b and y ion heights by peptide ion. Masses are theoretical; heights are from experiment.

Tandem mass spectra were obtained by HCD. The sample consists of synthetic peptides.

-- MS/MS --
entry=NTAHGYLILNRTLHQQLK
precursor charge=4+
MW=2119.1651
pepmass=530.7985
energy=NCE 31
# ProductMz  relative abundance  Annotation
147.113  15  y1
216.098  13  b2
260.197  5  y2
327.190  4  y5^2+
417.582  6  y10^3+
424.194  3  b4
455.277  14  y11^3+
481.215  3  b5
492.972  2  y12^3+
566.333  6  y14^3+
569.328  28  y9^2+
612.020  53  y15^3+
620.999  8  b16^3+
625.870  100  y10^2+
627.341  4  b11^2+
635.699  35  y16^3+
644.279  11  b6
653.373  3  y5
669.381  20  y17^3+
682.412  41  y11^2+
738.954  14  y12^2+
757.363  16  b7
820.486  4  y13^2+
848.996  17  y14^2+
870.447  5  b8

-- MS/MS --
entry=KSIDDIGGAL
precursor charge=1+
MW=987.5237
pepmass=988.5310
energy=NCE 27
# ProductMz  relative abundance  Annotation
317.182  3  y4
329.218  5  b3
430.266  4  y5
444.245  44  b4
545.293  3  y6
559.272  65  b5
660.320  4  y7
672.356  93  b6
729.378  28  b7
773.404  5  y8
786.399  28  b8
857.436  100  b9
860.436  5  y9

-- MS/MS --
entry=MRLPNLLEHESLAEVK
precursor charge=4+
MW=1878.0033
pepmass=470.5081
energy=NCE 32
# ProductMz  relative abundance  Annotation
147.113  52  y1
201.120  60  b3^2+
223.634  2  y4^2+
246.181  69  y2
249.646  6  b4^2+
288.149  45  b2
306.668  13  b5^2+
363.210  6  b6^2+
375.224  14  y3
401.233  80  b3
446.261  31  y4
456.743  63  y8^2+
521.264  29  y9^2+
552.803  3  b9^2+
559.345  9  y5
577.806  48  y10^2+
578.307  30  b15^3+
612.329  100  b5
617.324  5  b10^2+
634.348  22  y11^2+
646.377  28  y6
660.840  9  b11^2+
691.370  8  y12^2+
725.413  19  b6
752.901  2  b13^2+
775.420  35  y7
912.479  12  y8
967.539  3  b8
1041.521  9  y9

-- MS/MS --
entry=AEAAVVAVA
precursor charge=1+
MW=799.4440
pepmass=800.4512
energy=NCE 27
# ProductMz  relative abundance  Annotation
189.123  4  y2
201.087  4  b2
260.160  2  y3
272.124  20  b3
343.161  43  b4
359.229  4  y4
442.230  84  b5
458.297  1  y5
529.334  1  y6
541.298  67  b6
612.335  100  b7
711.404  18  b8

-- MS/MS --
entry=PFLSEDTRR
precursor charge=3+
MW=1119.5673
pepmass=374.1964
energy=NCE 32
# ProductMz  relative abundance  Annotation
166.114  1  y2^2+
175.119  46  y1
216.638  100  y3^2+
245.128  21  b2
274.151  14  y4^2+
331.220  1  y2
338.672  5  y5^2+
358.213  3  b3
382.188  38  y6^2+
432.268  12  y3
438.730  79  y7^2+
445.245  1  b4
512.265  91  y8^2+
547.295  4  y4
676.337  2  y5
689.314  1  b6
763.369  14  y6
876.453  1  y7

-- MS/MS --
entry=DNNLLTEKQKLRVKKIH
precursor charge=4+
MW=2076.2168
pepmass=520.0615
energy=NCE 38
# ProductMz  relative abundance  Annotation
156.077  100  y1
230.077  26  b2
269.161  16  y2
344.120  7  b3
390.764  2  y6^2+
397.256  5  y3
426.622  4  y10^3+
447.306  4  y7^2+
457.204  2  b4
469.637  3  y11^3+
503.319  26  y12^3+
511.353  8  y8^2+
525.351  1  y4
541.014  19  y13^3+
560.997  1  b14^3+
575.383  11  y9^2+
578.709  5  y14^3+
616.723  2  y15^3+
624.419  1  y5
639.430  12  y10^2+
703.951  10  y11^2+
754.475  19  y12^2+
780.520  1  y6
811.017  8  y13^2+
893.604  2  y7
1021.699  2  y8
1149.758  2  y9

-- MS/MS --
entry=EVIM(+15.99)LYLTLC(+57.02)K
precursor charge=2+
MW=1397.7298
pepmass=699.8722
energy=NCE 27
# ProductMz  relative abundance  Annotation
147.113  12  y1
229.118  51  b2
307.143  35  y2
342.202  17  b3
420.228  23  y3
489.238  18  b4
521.275  52  y4
529.275  26  y8^2+
585.817  82  y9^2+
602.322  10  b5
634.359  53  y5
635.351  7  y10^2+
765.385  7  b6
797.423  97  y6
878.469  4  b7
910.507  100  y7
979.517  2  b8
1057.542  81  y8
1170.626  35  y9
1252.632  1  b10

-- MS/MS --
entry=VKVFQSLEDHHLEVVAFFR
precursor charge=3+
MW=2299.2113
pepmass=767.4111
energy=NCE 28
# ProductMz  relative abundance  Annotation
175.119  6  y1
228.171  44  b2
322.187  3  y2
327.239  23  b3
469.256  4  y3
474.307  5  b4
540.293  9  y4
559.311  27  y9^2+
592.309  2  b10^2+
602.366  5  b5
627.841  50  y10^2+
639.361  11  y5
660.838  17  b11^2+
685.354  7  y11^2+
689.398  3  b6
717.380  11  b12^2+
738.430  12  y6
749.875  7  y12^2+
781.902  11  b13^2+
802.482  1  b7
806.418  10  y13^2+
831.436  9  b14^2+
849.934  35  y14^2+
867.472  33  y7
880.970  3  b15^2+
913.963  22  y15^2+
916.489  3  b16^2+
931.525  3  b8
980.556  34  y8
987.497  91  y16^2+
1037.031  100  y17^2+
1046.552  17  b9
1063.557  1  b18^2+
1101.079  1  y18^2+
1117.615  11  y9
1183.611  10  b10
1254.674  4  y10
1369.701  2  y11
1498.744  1  y12